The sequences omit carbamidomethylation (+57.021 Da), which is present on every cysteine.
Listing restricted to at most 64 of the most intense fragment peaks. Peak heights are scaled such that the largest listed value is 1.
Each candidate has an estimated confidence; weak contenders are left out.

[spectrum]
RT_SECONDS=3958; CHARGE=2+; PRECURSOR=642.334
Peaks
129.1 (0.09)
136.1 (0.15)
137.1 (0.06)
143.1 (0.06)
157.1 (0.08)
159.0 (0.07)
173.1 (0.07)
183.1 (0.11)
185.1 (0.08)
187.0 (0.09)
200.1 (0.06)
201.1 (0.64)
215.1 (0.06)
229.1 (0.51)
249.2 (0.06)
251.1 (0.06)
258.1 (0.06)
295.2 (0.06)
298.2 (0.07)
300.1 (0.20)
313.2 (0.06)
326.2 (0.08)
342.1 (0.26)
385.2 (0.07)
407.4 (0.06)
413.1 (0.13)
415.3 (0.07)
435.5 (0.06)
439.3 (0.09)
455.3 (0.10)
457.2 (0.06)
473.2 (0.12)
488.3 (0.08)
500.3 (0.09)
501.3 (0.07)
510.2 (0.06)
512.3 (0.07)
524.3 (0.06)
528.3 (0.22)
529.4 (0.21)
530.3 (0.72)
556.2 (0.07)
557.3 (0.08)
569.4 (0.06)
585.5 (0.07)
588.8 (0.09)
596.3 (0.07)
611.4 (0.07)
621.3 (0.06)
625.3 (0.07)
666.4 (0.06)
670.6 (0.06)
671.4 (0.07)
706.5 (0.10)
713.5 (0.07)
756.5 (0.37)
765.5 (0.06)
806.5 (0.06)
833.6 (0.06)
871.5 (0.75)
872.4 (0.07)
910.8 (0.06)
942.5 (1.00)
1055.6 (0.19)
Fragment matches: y1 185.1, y2 313.2, y3 473.2, y4 530.3, y6 756.5, y7 871.5, y8 942.5, y9 1055.6, b2 229.1, b3 342.1, b4 413.1, b5 528.3, y2-H2O 295.2, y3-H2O 455.3, y5-H2O 625.3, b5-H2O 510.2, a2 201.1, a4 385.2, a5 500.3, y7 iso1 872.4
Peptide matches: {"DLLADLIGCQR(+10.01)": "almost certain"}
Modifications: a heavy SILAC label on R11
Formula: C47[13C]6H92N12[15N]4O18S
Theoretical neutral mass: 1282.6579 Da
Share of listed intensity explained: 62%
Bonds covered: 8 of 10
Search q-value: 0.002
Protein: Serine/threonine-protein kinase PRP4 homolog (PRP4K, Q13523)
Protein positions: 954-964
Protein's organism: Homo sapiens
Neutral mass: 1282.653 Da
Residues whose order the peaks leave open: D1-L2

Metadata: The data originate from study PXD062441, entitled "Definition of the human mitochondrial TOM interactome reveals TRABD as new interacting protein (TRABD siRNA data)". The origin of the sample is Homo sapiens. Recorded for this sample: strain: HEK293 Flp-In T-REx; material: whole cell lysate; medium: SILAC DMEM high glucose with 10% dialyzed FBS; time: 72 h after siRNA transfection; silac mix: TRABD siRNA versus non-targeting siRNA. Digest: trypsin. Fragmentation was carried out by HCD, with Orbitrap Ascend as the instrument. Expect fragment mass errors of up to 0.5 m/z.